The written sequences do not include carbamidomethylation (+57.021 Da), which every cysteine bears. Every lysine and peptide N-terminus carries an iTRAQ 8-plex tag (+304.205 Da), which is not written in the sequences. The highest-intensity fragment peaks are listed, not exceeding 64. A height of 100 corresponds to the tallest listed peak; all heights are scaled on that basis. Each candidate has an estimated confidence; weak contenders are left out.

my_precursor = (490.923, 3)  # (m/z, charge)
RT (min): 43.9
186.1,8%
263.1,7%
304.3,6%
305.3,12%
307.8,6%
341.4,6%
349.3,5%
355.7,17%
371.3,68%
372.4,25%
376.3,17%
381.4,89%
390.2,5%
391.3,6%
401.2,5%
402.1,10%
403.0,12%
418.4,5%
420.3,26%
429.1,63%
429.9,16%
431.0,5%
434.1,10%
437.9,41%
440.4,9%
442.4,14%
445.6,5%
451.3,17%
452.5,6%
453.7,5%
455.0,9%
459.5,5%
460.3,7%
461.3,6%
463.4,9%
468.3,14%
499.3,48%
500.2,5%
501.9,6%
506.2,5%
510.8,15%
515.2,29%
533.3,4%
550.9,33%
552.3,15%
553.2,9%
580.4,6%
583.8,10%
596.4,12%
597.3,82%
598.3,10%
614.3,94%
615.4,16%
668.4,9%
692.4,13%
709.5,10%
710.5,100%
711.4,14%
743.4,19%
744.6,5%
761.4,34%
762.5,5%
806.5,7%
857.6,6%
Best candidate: YEIM(ox)DGAPVR
Assignment confidence: 99%
Modifications: oxidation on M4
Intensity explained: 63%
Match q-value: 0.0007
Measured neutral mass: 1469.747 Da
Fragment annotation: y3 at 371.3; y4 at 442.4; y5 at 499.3; y6 at 614.3; y6(2+) at 307.8; y7 at 761.4; y7(2+) at 381.4; y8(2+) at 437.9; b1 at 468.3; b2 at 597.3; b3 at 710.5; b6(2+) at 515.2; b7(2+) at 550.9; y6-18 at 596.4; y7-18 at 743.4; b3-18 at 692.4; a1 at 440.4; y5 13C at 500.2; b2 13C at 598.3; y6 13C at 615.4; b3 13C at 711.4; y7 13C at 762.5

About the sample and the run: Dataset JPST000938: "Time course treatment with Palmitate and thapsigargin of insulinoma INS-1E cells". Sample: Rattus rattus. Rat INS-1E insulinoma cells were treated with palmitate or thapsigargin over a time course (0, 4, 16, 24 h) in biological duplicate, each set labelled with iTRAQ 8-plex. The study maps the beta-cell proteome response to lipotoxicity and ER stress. Sample details: material: INS-1E insulinoma cells; strain: INS-1E. Digestion was done with trypsin. Fragmentation: CID; instrument: LTQ Orbitrap Velos. Fragment m/z values are accurate only to about 0.5.